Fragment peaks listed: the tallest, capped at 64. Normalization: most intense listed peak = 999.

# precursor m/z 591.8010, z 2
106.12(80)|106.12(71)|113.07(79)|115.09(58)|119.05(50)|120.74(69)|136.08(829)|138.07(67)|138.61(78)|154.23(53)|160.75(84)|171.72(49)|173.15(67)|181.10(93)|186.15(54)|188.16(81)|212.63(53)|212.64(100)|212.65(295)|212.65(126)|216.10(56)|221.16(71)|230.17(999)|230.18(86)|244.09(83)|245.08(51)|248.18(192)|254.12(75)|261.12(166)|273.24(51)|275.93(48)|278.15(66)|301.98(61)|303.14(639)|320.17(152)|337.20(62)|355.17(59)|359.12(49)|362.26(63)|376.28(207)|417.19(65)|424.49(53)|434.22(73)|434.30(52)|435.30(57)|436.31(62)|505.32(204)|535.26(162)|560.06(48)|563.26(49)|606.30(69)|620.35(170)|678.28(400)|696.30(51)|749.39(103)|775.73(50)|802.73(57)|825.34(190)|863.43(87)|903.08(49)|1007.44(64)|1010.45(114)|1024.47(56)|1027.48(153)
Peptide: YRNEDEK(tmt)
Assignment confidence: 95%
PTMs: a TMT 6/10/11-plex tag on K7
Chemical formula: C47[13C]4H80N13[15N]O18
Intensity explained: 52%
Bonds covered: 5 of 6
From protein: Heat shock 70 kDa protein cognate 4 (Hsc70-4, P11147)
Protein's organism: Drosophila melanogaster
Order not shown by the fragments: Y1-R2
Peaks accounted for: Y immonium = 136.08, whole tag = 230.17, b2-NH3+ = 303.14, b2+ = 320.17, internal NED = 359.12, y1+ = 376.28, b3-NH3+ = 417.19, b3+ = 434.22, y2+ = 505.32, a4+ = 535.26, b4+ = 563.26, y3+ = 620.35, b5+ = 678.28, y4+ = 749.39, y5+ = 863.43

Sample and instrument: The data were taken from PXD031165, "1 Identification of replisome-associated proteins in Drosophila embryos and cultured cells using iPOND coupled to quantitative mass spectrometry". The material is from Drosophila melanogaster. Experimental condition: material: whole embryos; time: 3-5 h after egg laying (post-MZT); extract: iPOND streptavidin pull-down of EdU-labelled nascent chromatin; multiplexed conditions: EdU pulse and thymidine chase replicates. The protein sample was treated with trypsin for digestion. MS2 fragmentation method: HCD.